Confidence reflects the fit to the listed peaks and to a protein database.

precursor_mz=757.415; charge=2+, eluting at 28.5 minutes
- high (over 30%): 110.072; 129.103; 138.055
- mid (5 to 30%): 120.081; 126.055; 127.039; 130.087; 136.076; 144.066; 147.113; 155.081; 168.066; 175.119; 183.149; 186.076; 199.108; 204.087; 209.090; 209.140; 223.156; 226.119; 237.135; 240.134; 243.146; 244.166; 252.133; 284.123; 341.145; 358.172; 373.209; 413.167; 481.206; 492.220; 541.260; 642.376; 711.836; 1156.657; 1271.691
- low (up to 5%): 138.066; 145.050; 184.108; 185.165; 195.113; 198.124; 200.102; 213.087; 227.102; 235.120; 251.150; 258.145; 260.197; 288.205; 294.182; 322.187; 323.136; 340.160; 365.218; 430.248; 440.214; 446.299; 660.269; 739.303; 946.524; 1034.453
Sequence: NKDPLNDTAVSVLK
ID confidence: 90%
Chemical formula: C65H112N18O23
Share of listed intensity explained: 26%
Bond coverage: 6 of 13
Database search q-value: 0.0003
From protein: Myosin-3 (M513_03222, A0A085MX24)
Protein positions: 604-617
Organism: Trichuris suis
Ions assigned:
129.10 y1-H2O
130.09 y1-NH3
147.11 y1
226.12 b2-NH3
243.15 b2
260.20 y2
340.16 b3-H2O
341.15 b3-NH3
358.17 b3
446.30 y4
946.52 y9
1156.66 y11
1271.69 y12

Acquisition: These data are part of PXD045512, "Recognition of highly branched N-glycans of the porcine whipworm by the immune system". Sample source (organism): Trichuris suis. SDS-PAGE band excised, reduced, alkylated, in-gel trypsin digestion; nano-LC on Acclaim PepMap C18 (25 cm) with acetonitrile/formic acid gradient; Q Exactive HF Orbitrap, positive mode, top-10 HCD data-dependent acquisition. The protease here was trypsin.